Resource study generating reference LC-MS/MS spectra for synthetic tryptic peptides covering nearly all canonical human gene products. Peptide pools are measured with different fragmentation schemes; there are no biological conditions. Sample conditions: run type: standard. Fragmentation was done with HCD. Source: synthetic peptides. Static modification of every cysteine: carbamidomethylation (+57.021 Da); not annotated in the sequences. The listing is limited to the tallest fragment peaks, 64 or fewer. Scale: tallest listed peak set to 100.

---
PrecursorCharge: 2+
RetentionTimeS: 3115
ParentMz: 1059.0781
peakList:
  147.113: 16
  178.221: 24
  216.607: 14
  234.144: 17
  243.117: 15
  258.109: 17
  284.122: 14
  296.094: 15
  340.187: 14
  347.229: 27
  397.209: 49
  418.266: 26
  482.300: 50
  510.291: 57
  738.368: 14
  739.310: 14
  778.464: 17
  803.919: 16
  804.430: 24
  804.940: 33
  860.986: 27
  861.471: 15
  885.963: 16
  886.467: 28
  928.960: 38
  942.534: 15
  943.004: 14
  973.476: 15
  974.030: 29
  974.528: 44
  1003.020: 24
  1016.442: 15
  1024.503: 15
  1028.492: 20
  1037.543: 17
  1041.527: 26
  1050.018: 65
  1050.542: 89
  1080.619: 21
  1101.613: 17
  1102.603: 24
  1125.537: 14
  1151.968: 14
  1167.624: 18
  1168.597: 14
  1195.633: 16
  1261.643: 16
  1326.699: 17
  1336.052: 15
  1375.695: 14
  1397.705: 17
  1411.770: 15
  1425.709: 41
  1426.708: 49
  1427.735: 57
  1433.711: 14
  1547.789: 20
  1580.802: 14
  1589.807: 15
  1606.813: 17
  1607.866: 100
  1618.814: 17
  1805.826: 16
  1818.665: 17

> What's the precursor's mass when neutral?
It comes to 2116.142 Da, via (m/z − 1.00728) × 2.

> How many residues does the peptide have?
Length: 19 residues.

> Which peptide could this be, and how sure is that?
  LGPEIPLAMDRFPYVALSK (confidence 99%)

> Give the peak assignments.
[(147.113, "y1"), (234.144, "y2"), (284.122, "internal GPE"), (340.187, "internal PEI"), (347.229, "y3"), (397.209, "b4"), (418.266, "y4"), (482.300, "a5"), (510.291, "b5"), (804.430, "y14++"), (860.986, "y15++"), (885.963, "b16++"), (886.467, "b16++ iso1"), (974.030, "y17++"), (974.528, "y17++ iso1"), (1037.543, "b10"), (1080.619, "y9"), (1195.633, "y10"), (1326.699, "y11"), (1397.705, "y12"), (1607.866, "y14")]

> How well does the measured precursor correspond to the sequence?
Computed m/z 1059.0768, giving +1.2 ppm error.

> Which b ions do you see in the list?
b4, b5, b10 and b16.

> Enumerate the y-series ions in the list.
y1, y2, y3, y4, y9, y10, y11, y12, y14, y15 and y17.

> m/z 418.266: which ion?
m/z 418.266 = y4; the last 4 residues (ALSK), charge 1+.